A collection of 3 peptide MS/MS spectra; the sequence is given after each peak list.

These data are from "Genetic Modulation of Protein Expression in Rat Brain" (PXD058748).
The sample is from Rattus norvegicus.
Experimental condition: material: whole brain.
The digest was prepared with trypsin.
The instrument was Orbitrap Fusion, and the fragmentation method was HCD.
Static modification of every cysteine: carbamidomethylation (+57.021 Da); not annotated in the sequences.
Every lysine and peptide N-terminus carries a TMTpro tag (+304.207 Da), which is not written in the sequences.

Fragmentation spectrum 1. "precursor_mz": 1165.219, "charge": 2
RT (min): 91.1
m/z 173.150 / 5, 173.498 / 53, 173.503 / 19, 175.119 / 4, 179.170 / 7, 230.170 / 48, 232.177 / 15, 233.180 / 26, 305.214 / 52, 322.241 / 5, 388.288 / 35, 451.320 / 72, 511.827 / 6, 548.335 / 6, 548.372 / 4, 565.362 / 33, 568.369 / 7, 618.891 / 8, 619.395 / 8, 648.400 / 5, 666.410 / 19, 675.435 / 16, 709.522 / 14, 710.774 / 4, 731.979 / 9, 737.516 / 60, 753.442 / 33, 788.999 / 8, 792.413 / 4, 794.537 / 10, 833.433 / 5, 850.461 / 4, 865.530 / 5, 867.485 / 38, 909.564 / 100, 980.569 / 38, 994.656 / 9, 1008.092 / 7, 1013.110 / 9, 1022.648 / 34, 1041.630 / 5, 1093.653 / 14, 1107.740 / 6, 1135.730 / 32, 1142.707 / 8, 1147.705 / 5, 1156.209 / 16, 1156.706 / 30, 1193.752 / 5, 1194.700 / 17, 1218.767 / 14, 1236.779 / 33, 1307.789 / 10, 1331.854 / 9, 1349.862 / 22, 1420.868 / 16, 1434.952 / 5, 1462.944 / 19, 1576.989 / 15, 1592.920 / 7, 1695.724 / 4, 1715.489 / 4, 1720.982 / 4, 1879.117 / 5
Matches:
* KGDILTLLNSTNK, probability 0.99
Matched intensity: 74%
Order not shown by the fragments: none
Labelled peaks: cleaved tag 305.214; y1+ 451.320; y2-NH3+ 548.335; y2+ 565.362; b6++ 618.891; b6++ isotope 619.395; y3-H2O+ 648.400; y3+ 666.410; b7++ 675.435; a1+ 709.522; b8++ 731.979; b1+ 737.516; y4+ 753.442; b9++ 788.999; b2+ 794.537; y5-NH3+ 850.461; y5+ 867.485; b3+ 909.564; y6+ 980.569; a4+ 994.656; b4+ 1022.648; y7+ 1093.653; a5+ 1107.740; b5+ 1135.730; precursor-H2O++ 1156.209; precursor-NH3++ 1156.706; y8+ 1194.700; b6-H2O+ 1218.767; b6+ 1236.779; y9+ 1307.789; b7-H2O+ 1331.854; b7+ 1349.862; y10+ 1420.868; a8+ 1434.952; b8+ 1462.944; b9+ 1576.989; y12+ 1592.920; b12+ 1879.117

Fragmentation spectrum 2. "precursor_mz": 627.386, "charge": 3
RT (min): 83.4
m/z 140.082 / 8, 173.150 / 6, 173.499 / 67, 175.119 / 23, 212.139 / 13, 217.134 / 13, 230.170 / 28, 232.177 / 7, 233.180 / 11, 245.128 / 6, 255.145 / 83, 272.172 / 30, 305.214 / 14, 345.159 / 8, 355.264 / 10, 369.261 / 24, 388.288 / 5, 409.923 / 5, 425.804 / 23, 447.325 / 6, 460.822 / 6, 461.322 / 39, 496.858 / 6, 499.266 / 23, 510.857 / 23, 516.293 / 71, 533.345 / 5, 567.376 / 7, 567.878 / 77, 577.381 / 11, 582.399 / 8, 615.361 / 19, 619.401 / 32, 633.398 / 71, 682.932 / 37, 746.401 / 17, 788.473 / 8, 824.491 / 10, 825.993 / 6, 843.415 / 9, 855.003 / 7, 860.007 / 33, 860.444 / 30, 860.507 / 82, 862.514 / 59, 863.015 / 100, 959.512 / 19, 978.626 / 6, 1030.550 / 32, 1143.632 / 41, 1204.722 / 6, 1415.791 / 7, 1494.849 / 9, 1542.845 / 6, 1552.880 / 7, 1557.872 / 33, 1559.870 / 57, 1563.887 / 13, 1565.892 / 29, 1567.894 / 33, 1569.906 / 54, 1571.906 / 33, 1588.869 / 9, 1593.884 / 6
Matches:
* KLAVNMVPFPR, probability 0.99
Matched intensity: 46%
Order not shown by the fragments: P8-F9
Labelled peaks: y1+ 175.119; internal-PF-CO 217.134; internal-PF 245.128; y2-NH3+ 255.145; y2+ 272.172; cleaved tag 305.214; internal-VNM 345.159; b1++ 369.261; b2++ 425.804; b3++ 461.322; y4-NH3+ 499.266; b4++ 510.857; y4+ 516.293; b5++ 567.878; y5+ 615.361; b6++ 633.398; b7++ 682.932; y6+ 746.401; y7-NH3+ 843.415; y7+ 860.444; y8+ 959.512; y9+ 1030.550; y10+ 1143.632

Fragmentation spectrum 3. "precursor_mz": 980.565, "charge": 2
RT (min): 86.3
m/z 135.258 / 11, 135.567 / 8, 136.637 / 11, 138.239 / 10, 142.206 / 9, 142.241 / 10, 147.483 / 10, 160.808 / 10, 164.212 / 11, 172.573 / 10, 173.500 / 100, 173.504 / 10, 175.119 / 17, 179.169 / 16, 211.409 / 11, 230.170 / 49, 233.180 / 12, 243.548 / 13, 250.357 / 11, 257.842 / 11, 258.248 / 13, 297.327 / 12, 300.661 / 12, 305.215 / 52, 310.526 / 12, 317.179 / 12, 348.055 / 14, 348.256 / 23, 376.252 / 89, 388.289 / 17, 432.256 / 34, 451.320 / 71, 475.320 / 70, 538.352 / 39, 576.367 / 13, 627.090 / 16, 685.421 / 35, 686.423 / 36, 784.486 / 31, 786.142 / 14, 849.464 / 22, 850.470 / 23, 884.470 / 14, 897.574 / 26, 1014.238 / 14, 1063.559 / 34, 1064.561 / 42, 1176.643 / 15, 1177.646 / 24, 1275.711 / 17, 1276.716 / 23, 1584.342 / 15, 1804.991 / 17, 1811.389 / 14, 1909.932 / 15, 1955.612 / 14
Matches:
* AVTGTDVDIVFSK, probability 0.99
Matched intensity: 48%
Taxon: Rattus norvegicus
Order not shown by the fragments: G4-D6, V7-D8
Labelled peaks: cleaved tag 305.215; a1+ 348.256; b1+ 376.252; y1+ 451.320; b2+ 475.320; y2+ 538.352; b3+ 576.367; y3+ 685.421; y4+ 784.486; b6+ 849.464; b6+ isotope 850.470; y5+ 897.574; b8+ 1063.559; b8+ isotope 1064.561; b9+ 1176.643; b10+ 1275.711; b10+ isotope 1276.716